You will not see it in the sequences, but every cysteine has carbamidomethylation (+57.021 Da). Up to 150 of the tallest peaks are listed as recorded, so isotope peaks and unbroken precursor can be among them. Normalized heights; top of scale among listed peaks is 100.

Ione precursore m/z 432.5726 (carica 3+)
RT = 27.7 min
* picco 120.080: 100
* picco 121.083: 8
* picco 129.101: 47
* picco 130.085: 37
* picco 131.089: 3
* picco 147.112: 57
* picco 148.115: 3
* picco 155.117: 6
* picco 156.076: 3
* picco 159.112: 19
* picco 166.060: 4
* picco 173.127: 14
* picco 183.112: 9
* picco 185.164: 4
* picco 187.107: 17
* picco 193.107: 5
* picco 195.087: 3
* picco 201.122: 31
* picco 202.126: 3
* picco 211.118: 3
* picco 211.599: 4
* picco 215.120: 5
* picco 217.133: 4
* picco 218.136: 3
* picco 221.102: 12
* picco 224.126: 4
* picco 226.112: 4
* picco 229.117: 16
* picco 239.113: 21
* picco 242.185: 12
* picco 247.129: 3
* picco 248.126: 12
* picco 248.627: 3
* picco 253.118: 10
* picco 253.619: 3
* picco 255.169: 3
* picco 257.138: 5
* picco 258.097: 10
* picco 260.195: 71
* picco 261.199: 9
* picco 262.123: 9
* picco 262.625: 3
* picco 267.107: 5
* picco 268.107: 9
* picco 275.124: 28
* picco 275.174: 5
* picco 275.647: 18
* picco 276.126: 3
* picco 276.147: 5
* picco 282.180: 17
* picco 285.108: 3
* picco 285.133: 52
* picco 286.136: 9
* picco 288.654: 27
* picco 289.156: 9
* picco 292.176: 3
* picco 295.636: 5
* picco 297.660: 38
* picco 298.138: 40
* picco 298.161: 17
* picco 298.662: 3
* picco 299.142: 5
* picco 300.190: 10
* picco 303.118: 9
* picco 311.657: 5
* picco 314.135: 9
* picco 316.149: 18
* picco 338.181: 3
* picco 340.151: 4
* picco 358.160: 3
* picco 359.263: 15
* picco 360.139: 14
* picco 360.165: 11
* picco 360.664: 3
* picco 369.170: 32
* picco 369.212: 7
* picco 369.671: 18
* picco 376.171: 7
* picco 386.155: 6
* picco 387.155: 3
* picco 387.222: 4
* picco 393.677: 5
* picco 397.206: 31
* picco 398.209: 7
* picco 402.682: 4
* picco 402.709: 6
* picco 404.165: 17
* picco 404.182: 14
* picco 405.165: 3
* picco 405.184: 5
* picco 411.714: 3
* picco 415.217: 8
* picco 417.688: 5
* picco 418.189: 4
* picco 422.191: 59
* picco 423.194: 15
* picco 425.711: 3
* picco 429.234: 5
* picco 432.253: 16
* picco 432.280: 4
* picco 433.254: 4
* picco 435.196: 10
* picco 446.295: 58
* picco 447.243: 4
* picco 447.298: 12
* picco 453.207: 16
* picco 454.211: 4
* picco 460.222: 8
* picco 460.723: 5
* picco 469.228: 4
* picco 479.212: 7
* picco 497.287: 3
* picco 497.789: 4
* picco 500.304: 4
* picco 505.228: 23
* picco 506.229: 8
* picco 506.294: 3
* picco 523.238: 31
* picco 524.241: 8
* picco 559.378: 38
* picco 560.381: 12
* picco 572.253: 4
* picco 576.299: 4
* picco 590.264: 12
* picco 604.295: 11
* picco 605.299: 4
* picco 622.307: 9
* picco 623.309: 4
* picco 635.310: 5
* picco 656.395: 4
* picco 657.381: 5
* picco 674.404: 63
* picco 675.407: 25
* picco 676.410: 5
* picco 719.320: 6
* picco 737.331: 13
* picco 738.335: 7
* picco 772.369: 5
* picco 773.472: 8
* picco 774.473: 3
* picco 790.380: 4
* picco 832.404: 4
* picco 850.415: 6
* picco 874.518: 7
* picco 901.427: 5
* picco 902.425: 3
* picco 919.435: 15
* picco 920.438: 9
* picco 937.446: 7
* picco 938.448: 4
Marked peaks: [(147.11, "y1+ +K"), (260.20, "y2+ +L"), (359.26, "y3+ +V"), (446.30, "y4+ +S"), (559.38, "y5+ +L"), (674.40, "y6+ +N[+0.9840]"), (773.47, "y7+ +V"), (874.52, "y8+ +T"), (292.18, "y8+++"), (506.29, "y9++ +H"), (285.13, "b2+ +FH"), (422.19, "b3+ +H"), (211.60, "b3++"), (523.24, "b4+ +T"), (262.12, "b4++"), (622.31, "b5+ +V"), (311.66, "b5++"), (737.33, "b6+ +N[+0.9840]"), (369.17, "b6++"), (850.42, "b7+ +L"), (425.71, "b7++"), (937.45, "b8+ +S"), (469.23, "b8++"), (129.10, "y1-H2O+"), (130.09, "y1-NH3+"), (242.19, "y2-H2O+"), (656.40, "y6-H2O+"), (657.38, "y6-NH3+"), (497.29, "y9-H2O++"), (404.18, "b3-H2O+"), (505.23, "b4-H2O+"), (253.12, "b4-H2O++"), (604.30, "b5-H2O+"), (719.32, "b6-H2O+"), (360.17, "b6-H2O++"), (832.40, "b7-H2O+"), (919.44, "b8-H2O+"), (460.22, "b8-H2O++"), (257.14, "a2+"), (159.11, "SV-CO internal"), (173.13, "TV-CO internal"), (183.11, "TV-H2O internal"), (187.11, "SV internal"), (201.12, "TV internal"), (211.12, "HT-CO internal"), (221.10, "HT-H2O internal"), (229.12, "N[+0.9840]L internal"), (239.11, "HT internal"), (247.13, "HH-CO internal"), (275.12, "HH internal"), (282.18, "LSV-H2O internal"), (298.14, "TVN[+0.9840]-H2O internal"), (300.19, "LSV internal"), (316.15, "TVN[+0.9840] internal"), (338.18, "HTV internal"), (358.16, "HHT-H2O internal"), (376.17, "HHT internal"), (415.22, "VN[+0.9840]LS internal"), (429.23, "TVN[+0.9840]L internal"), (453.21, "HTVN[+0.9840] internal"), (120.08, "F immonium"), (121.08, "F immonium M+1"), (131.09, "y1-NH3+ M+1"), (148.12, "y1+ M+1"), (202.13, "TV internal M+1"), (253.62, "b4-H2O++ M+1"), (261.20, "y2+ M+1"), (262.63, "b4++ M+1"), (276.13, "HH internal M+1"), (286.14, "b2+ M+1"), (299.14, "TVN[+0.9840]-H2O internal M+1"), (360.66, "b6-H2O++ M+1"), (369.67, "b6++ M+1"), (405.18, "b3-H2O+ M+1"), (423.19, "b3+ M+1"), (447.30, "y4+ M+1"), (454.21, "HTVN[+0.9840] internal M+1"), (460.72, "b8-H2O++ M+1"), (497.79, "y9-H2O++ M+1"), (506.23, "b4-H2O+ M+1"), (524.24, "b4+ M+1"), (560.38, "y5+ M+1"), (605.30, "b5-H2O+ M+1"), (623.31, "b5+ M+1"), (675.41, "y6+ M+1"), (676.41, "y6+ M+2"), (738.34, "b6+ M+1"), (774.47, "y7+ M+1"), (920.44, "b8-H2O+ M+1"), (938.45, "b8+ M+1")]
Top hit: FHHTVN[+0.9840]LSVLK, confident, 99%
Molecular formula: C60H94N16O16
Error: -5.7 ppm
Matched intensity: 75%
From protein: Glutamate dehydrogenase (Fjoh_0708, A5FM33)
Species: Flavobacterium johnsoniae
Neutral mass: 1294.696 Da

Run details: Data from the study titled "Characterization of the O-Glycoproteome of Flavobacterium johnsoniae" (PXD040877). Species: Flavobacterium johnsoniae UW101. Experimental condition: strain: UW101; material: soluble fraction; extract: SDS-PAGE gel bands, trypsin digest. Proteins were cut into peptides with trypsin. Which instrument? Orbitrap Fusion Lumos.